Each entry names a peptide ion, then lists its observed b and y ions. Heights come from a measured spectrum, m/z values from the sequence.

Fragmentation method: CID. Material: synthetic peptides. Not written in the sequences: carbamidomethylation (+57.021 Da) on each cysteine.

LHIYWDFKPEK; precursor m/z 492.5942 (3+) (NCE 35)
147.113	2	y1
187.108	1	y3 2+
251.150	31	b2
251.155	31	y4 2+
264.152	1	b4 2+
276.155	5	y2
324.689	60	y5 2+
357.192	2	b5 2+
364.234	13	b3
373.208	24	y3
382.203	2	y6 2+
414.706	2	b6 2+
475.243	10	y7 2+
501.303	3	y4
527.298	5	b4
552.287	1	b8 2+
556.774	24	y8 2+
600.814	1	b9 2+
613.316	100	y9 2+
648.372	6	y5
665.335	23	b10 2+
681.846	6	y10 2+
713.377	3	b5
763.398	6	y6
828.404	26	b6
949.478	7	y7
975.472	4	b7
1103.567	1	b8
1112.541	1	y8
1200.620	1	b9
1225.625	1	y9

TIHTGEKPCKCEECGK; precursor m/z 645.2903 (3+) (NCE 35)
215.139	2	b2
352.198	18	b3
364.165	5	y3
384.206	1	b7 2+
453.246	13	b4
493.208	3	y4
510.267	4	b5
512.748	2	b9 2+
535.707	4	y8 2+
576.795	5	b10 2+
584.233	28	y9 2+
622.250	12	y5
639.310	59	b6
712.802	10	y11 2+
741.313	60	y12 2+
767.405	4	b7
782.281	11	y6
785.853	12	b13 2+
791.837	100	y13 2+
860.366	94	y14 2+
865.868	2	b14 2+
894.379	4	b15 2+
910.376	4	y7
916.908	1	y15 2+
1024.488	1	b9
1152.583	1	b10
1167.459	4	y9
1312.614	1	b11

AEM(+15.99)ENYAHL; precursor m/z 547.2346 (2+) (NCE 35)
252.134	1	y4 2+
269.161	24	y2
340.198	39	y3
373.677	2	y6 2+
477.165	14	b4
503.261	67	y4
511.716	19	y8 2+
591.208	15	b5
617.304	56	y5
746.347	82	y6
754.271	15	b6
825.308	10	b7
893.382	100	y7
962.367	2	b8
1022.425	1	y8

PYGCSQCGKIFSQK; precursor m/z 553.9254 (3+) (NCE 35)
181.605	1	y3 2+
255.140	1	y4 2+
261.123	7	b2
275.171	1	y2
311.682	1	y5 2+
318.145	1	b3
362.203	2	y3
375.729	1	y6 2+
404.240	1	y7 2+
478.175	2	b4
484.255	2	y8 2+
509.272	5	y4
519.710	1	b9 2+
548.284	1	y9 2+
565.208	1	b5
576.252	2	b10 2+
591.800	4	y10 2+
622.356	4	y5
649.786	1	b11 2+
671.816	6	y11 2+
693.266	3	b6
693.302	3	b12 2+
700.326	100	y12 2+
750.451	1	y6
757.332	2	b13 2+
781.858	47	y13 2+
807.472	2	y7
853.297	1	b7
910.318	1	b8
967.503	2	y8
1038.413	1	b9
1095.562	1	y9
1151.497	1	b10
1182.594	1	y10
1298.566	1	b11

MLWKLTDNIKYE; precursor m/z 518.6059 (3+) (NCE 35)
148.060	1	y1
220.113	1	y3 2+
245.132	6	b2
276.655	1	y4 2+
280.157	1	b4 2+
311.124	1	y2
333.676	1	y5 2+
387.223	1	b6 2+
391.190	1	y6 2+
431.211	1	b3
439.219	3	y3
441.714	1	y7 2+
444.736	1	b7 2+
498.256	1	y8 2+
501.758	2	b8 2+
552.303	1	y4
558.299	1	b9 2+
559.306	1	b4
562.303	5	y9 2+
622.347	1	b10 2+
655.343	100	y10 2+
666.346	2	y5
672.390	1	b5
703.879	2	b11 2+
711.885	15	y11 2+
773.438	1	b6
781.373	1	y6
882.420	1	y7
888.465	1	b7
995.504	1	y8
1002.508	1	b8
1115.592	1	b9
1123.599	1	y9
1243.687	1	b10
1309.679	1	y10

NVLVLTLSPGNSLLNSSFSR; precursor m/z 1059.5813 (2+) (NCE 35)
327.203	2	b3
409.219	2	y3
426.271	3	b4
496.251	3	y4
539.355	4	b5
583.283	4	y5
591.299	1	y11 2+
639.826	1	y12 2+
640.403	6	b6
683.341	1	y13 2+
697.326	9	y6
739.884	1	y14 2+
753.487	9	b7
790.407	1	y15 2+
810.410	5	y7
840.519	23	b8
846.949	2	y16 2+
896.484	2	y17 2+
923.495	3	y8
937.572	1	b9
953.026	2	y18 2+
994.593	1	b10
1002.560	1	y19 2+
1010.527	6	y9
1108.636	1	b11
1124.569	2	y10
1181.591	4	y11
1195.668	2	b12
1278.644	100	y12
1308.752	2	b13
1365.676	69	y13
1421.836	3	b14
1478.760	9	y14
1535.879	3	b15
1579.807	8	y15
1622.911	2	b16
1692.891	5	y16
1709.943	1	b17
1791.960	1	y17
1857.012	1	b18
1944.044	1	b19

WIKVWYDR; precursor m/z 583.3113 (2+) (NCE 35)
175.119	9	y1
264.171	1	b4 2+
290.146	3	y2
300.171	18	b2
320.148	1	y4 2+
357.210	3	b5 2+
369.682	6	y5 2+
428.266	10	b3
433.730	76	y6 2+
453.209	16	y3
490.272	10	y7 2+
496.255	3	b7 2+
527.334	46	b4
639.289	81	y4
713.413	6	b5
738.357	86	y5
866.452	100	y6
876.477	3	b6
979.536	5	y7
991.504	13	b7

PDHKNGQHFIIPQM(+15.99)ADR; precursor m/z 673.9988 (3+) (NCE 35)
213.087	2	b2
290.146	1	y2
325.156	2	b6 2+
350.146	3	b3
361.183	2	y3
367.169	19	y6 2+
389.186	2	b7 2+
423.711	5	y7 2+
457.715	11	b8 2+
478.241	3	b4
480.253	1	y8 2+
508.218	12	y4
531.249	33	b9 2+
553.787	6	y9 2+
587.791	59	b10 2+
592.284	5	b5
622.316	12	y10 2+
636.277	20	y5
644.333	64	b11 2+
649.305	6	b6
686.346	1	y11 2+
714.856	4	y12 2+
733.330	100	y6
771.878	16	y13 2+
777.364	4	b7
830.407	1	b14 2+
835.925	9	y14 2+
846.414	40	y7
865.925	1	b15 2+
904.455	17	y15 2+
914.423	9	b8
959.498	30	y8
961.968	5	y16 2+
1061.491	2	b9
1106.566	8	y9
1174.575	2	b10
1243.625	1	y10
1287.659	4	b11